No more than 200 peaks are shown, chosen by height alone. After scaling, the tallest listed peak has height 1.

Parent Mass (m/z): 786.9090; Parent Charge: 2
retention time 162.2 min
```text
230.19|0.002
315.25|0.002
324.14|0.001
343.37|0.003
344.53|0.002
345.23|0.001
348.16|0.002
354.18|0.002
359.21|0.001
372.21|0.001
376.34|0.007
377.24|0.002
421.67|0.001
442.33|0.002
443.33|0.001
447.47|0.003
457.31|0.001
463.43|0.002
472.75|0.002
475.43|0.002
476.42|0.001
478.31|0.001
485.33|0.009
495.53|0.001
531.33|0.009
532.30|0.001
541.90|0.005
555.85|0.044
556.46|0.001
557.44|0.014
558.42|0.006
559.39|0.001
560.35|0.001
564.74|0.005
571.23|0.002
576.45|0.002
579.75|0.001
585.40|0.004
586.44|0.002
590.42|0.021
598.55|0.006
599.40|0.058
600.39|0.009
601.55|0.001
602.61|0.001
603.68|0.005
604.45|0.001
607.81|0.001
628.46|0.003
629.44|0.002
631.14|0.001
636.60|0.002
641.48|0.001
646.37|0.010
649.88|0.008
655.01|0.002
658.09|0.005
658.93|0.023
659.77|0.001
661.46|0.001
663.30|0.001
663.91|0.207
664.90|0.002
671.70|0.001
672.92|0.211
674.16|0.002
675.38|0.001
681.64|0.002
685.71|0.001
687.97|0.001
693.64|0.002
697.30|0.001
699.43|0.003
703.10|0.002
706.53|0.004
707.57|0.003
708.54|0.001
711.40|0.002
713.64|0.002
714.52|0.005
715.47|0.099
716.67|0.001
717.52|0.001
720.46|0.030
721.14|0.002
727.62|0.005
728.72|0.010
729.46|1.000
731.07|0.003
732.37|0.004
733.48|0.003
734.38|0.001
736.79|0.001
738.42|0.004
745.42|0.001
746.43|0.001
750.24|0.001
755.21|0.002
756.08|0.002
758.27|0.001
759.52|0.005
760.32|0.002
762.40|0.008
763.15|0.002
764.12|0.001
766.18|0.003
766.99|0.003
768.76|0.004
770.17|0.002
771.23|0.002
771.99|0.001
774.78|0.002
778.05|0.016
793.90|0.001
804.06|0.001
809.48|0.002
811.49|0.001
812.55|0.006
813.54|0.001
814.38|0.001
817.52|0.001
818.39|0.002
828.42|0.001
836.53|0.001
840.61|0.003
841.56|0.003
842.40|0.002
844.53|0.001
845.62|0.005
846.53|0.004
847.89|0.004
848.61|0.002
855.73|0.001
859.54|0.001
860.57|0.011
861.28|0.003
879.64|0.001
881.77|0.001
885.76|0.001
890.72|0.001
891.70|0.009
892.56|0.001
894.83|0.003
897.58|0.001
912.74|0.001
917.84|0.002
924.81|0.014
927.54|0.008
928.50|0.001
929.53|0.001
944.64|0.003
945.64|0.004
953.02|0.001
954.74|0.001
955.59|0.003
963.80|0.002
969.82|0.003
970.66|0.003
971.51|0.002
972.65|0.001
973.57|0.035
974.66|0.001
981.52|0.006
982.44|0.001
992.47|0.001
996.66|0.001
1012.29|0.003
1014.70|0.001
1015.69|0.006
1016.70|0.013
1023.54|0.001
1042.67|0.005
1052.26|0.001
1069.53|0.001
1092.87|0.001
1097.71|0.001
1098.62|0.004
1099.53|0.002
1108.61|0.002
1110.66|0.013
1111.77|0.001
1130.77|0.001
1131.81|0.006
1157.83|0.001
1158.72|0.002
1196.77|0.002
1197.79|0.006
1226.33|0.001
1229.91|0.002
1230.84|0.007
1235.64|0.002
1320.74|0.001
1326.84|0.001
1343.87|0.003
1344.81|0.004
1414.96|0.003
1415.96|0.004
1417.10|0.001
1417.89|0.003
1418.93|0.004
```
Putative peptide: [+229.1629]-EGDDLTLHSFLP [confident, 99%]
Monoisotopic mass: 1571.8034 Da | Mass error: +0.0 ppm | Bonds covered: 4 of 11 | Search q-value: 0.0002 | Protein: P-selectin glycoprotein ligand 1 (SELPLG, Q14242) | Species: Homo sapiens | Order not shown by the fragments: E1-L7, S9-F10
Peak assignments:
555.85 b8^2
590.42 b9-18^2
663.91 b10-18^2
672.92 b10^2
720.46 b11-18^2
729.46 b11^2
973.57 b7
974.66 b7 iso1

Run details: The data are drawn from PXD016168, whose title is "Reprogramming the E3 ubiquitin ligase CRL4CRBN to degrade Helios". The sample material stems from Homo sapiens. Conditions of this sample: run type: fraction series; strain: Jurkat; material: cells; health: T-cell acute lymphoblastic leukemia cell line; time: 4 hours; tmt channels: vehicle (DMSO) x3, ALV1 1 µM, ALV2 1 µM; fraction: 17. Proteolysis: trypsin. These are CID spectra acquired on Orbitrap Fusion Lumos. Fragment masses are of low resolution, good to about 0.5 m/z.